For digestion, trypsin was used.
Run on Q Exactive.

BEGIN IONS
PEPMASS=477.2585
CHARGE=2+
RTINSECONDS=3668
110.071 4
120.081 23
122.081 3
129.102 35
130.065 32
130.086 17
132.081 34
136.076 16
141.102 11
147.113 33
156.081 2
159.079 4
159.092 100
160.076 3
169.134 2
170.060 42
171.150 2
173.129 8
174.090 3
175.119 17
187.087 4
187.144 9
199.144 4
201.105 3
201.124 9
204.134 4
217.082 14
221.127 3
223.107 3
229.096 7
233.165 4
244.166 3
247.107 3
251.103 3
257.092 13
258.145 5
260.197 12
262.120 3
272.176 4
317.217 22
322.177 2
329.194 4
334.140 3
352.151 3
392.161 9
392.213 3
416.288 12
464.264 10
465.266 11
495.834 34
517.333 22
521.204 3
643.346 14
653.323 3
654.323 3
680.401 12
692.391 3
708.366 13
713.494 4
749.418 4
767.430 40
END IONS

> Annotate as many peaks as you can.
mz,ion
147.113,y(1) +K
260.197,y(2) +L
317.217,y(3) +G
416.288,y(4) +V
517.333,y(5) +T
680.401,y(6) +Y
767.430,y(7) +S
129.102,y(1)-18
130.086,y(1)-17
749.418,y(7)-18
258.145,internal TVG
334.140,internal SYT-18
352.151,internal SYT
136.076,imm(Y)
159.092,imm(W)

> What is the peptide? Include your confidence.
WSYTVGLK
Confidence in the match: 99%